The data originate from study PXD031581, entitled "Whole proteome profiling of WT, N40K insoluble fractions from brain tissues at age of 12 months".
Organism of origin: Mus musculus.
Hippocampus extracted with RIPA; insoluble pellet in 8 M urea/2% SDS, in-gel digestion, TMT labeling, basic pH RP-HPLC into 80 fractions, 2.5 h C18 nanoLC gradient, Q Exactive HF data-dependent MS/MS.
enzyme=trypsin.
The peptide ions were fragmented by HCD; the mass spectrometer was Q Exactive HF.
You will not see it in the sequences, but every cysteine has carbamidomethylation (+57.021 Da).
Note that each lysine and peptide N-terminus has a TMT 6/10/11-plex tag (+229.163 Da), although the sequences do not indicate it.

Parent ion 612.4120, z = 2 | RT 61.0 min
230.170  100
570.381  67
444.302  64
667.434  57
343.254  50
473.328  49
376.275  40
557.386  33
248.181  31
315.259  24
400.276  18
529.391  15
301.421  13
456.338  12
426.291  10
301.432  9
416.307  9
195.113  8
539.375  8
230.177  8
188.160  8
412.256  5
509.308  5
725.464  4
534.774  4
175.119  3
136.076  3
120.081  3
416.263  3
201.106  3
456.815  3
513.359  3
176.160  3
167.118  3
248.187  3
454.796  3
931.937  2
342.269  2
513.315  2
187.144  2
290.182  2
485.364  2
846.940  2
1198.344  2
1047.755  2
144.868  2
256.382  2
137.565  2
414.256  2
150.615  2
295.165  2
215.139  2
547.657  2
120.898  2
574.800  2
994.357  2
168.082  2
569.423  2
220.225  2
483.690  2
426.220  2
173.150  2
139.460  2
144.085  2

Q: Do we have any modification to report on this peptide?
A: None.

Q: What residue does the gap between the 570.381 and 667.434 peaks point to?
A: A gap of 97.053 fits proline (P), residue mass 97.053.

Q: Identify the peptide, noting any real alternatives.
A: LTLPPPK
Match confidence: high

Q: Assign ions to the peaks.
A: cleaved tag at 230.170, y3 at 570.381, b2 at 444.302, y4 at 667.434, b1 at 343.254, y2 at 473.328, y1 at 376.275, b3 at 557.386, a1 at 315.259, a3 at 529.391, b2-H2O at 426.291, a2 at 416.307, PP internal at 195.113, b3-H2O at 539.375, PP-CO internal at 167.118, TL-CO internal at 187.144, TL internal at 215.139